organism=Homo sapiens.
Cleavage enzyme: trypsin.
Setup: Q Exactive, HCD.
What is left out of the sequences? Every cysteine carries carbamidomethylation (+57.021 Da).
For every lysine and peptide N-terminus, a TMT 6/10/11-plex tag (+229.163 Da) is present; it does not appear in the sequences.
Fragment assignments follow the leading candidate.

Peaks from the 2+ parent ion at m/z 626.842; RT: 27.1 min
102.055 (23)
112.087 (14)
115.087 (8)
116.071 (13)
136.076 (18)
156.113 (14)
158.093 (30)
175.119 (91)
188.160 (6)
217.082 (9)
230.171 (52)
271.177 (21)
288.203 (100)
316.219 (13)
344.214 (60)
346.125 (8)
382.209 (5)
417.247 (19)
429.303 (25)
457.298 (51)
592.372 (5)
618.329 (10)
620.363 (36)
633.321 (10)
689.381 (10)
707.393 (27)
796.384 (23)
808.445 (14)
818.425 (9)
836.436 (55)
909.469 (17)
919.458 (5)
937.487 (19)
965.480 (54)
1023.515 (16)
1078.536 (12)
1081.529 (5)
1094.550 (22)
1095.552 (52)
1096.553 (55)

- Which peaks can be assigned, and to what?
  175.119,y1 +R
288.203,y2 +L
417.247,y3 +E
633.321,y5 +SE
796.384,y6 +Y
909.469,y7 +I
344.214,b1 +N
457.298,b2 +I
620.363,b3 +Y
707.393,b4 +S
836.436,b5 +E
965.480,b6 +E
158.093,y1-NH3
271.177,y2-NH3
689.381,b4-H2O
818.425,b5-H2O
316.219,a1
429.303,a2
592.372,a3
808.445,a5
937.487,a6
618.329,p-NH3^2
217.082,internal SE
346.125,internal SEE
102.055,imm E
112.087,imm R-NH3
136.076,imm Y
230.171,intact tag

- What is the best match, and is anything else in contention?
  1. NIYSEELR | 0.99

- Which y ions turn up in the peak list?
  y1, y2, y3, y5, y6 and y7.

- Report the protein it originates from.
  Prelamin-A/C (LMNA, P02545), residues 209 to 216.